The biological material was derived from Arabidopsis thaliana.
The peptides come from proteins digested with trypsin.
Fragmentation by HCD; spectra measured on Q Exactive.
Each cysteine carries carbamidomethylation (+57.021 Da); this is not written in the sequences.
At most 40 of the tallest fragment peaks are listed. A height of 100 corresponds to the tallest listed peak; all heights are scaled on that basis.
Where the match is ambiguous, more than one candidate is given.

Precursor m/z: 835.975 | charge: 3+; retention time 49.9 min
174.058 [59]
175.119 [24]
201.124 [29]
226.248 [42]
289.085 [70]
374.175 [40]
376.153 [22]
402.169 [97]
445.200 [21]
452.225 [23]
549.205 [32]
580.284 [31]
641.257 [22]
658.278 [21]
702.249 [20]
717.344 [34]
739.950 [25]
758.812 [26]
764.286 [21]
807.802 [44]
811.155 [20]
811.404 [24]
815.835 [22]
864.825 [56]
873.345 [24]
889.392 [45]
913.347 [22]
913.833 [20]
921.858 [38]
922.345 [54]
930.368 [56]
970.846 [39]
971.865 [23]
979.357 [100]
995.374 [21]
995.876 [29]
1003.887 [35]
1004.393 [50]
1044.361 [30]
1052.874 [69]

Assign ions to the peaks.
y1 +R (175.12) | y3 +NY (452.23) | y4 +Q (580.28) | y5 +H (717.34) | y7 +GD (889.39) | y7++ (445.20) | y12++ (764.29) | y13++ +S (807.80) | y14++ +N (864.83) | y17++ +M[+15.9949]ND (1052.87) | y17+++ (702.25) | y18+++ +L (739.95) | b1 +[+42.0106]-M (174.06) | b2 +D (289.09) | b3 +L (402.17) | b4 +M[+15.9949] (549.21) | b8 (979.36) | y11-H3PO4++ (658.28) | y13-H3PO4++ (758.81) | y14-H3PO4++ (815.84) | y15-H3PO4++ (873.35) | y16-H3PO4++ (930.37) | y16-NH3++ (970.85) | y17-H3PO4++ (1003.89) | y17-NH3++ (1044.36) | a3 (374.18) | int DLM[+15.9949] (376.15) | y17-H3PO4++ isotope (1004.39)

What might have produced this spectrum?
[+42.0106]-MDLM[+15.9949]NDNSNNS[+79.9663]QDGDHQNYR
Confidence: 0.85
Next best: [+42.0106]-MDLM[+15.9949]NDNS[+79.9663]NNSQDGDHQNYR [0.15]
The fragments leave the site open.